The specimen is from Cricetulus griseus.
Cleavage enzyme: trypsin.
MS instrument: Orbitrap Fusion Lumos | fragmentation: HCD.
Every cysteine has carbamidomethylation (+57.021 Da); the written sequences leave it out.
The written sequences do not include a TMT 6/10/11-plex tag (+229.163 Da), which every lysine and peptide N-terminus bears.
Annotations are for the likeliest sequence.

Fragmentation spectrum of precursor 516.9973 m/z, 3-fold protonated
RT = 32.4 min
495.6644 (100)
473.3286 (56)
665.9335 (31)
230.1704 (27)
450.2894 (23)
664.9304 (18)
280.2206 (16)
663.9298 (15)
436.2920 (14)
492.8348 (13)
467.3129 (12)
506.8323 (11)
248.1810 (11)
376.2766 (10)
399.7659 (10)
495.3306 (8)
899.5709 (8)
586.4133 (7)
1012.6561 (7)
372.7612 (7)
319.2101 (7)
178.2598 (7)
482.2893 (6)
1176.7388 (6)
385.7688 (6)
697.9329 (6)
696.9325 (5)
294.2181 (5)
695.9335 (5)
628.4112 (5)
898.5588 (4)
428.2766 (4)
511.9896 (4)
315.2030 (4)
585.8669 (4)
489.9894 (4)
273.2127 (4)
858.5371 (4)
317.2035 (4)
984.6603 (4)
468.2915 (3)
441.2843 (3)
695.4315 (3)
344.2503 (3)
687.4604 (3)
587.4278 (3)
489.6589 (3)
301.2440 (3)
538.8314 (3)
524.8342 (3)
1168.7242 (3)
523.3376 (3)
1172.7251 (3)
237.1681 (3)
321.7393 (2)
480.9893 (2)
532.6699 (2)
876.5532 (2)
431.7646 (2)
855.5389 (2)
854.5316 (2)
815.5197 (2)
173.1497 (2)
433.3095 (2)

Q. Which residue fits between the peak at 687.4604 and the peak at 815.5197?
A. It works out to 128.0593, which fits glutamine (Q) (residue mass 128.0586).

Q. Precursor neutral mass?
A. 1547.970 Da, the result of (m/z minus 1.00728) times 3.

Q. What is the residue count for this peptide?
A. Its length is 7 residues.

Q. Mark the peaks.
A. 376.2766 = y1, 473.3286 = y2, 237.1681 = y2 2+, 586.4133 = y3, 687.4604 = y4, 815.5197 = y5, 587.4278 = b1, 294.2181 = b1 2+, 431.7646 = b3 2+, 482.2893 = b4 2+, 538.8314 = b5 2+, 898.5588 = y6-CH4SO, 899.5709 = b4-CH4SO, 1012.6561 = b5-CH4SO, 495.6644 = prec-CH4SO 3+, 230.1704 = cleaved tag

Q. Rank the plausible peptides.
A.
#1 KM(+15.99)QTIPK (99%)

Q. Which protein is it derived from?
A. Nucleolar and coiled-body phosphoprotein 1-like isoform 1 (H671_3g10210, A0A061I786), residues 268 to 274; the same sequence is also encoded elsewhere (other genes: 2).

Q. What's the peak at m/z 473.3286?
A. It is y2 at m/z 473.3286: the last 2 residues (PK), charge 1+.

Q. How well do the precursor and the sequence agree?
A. The calculated m/z is 516.9965, so the error is +1.5 ppm.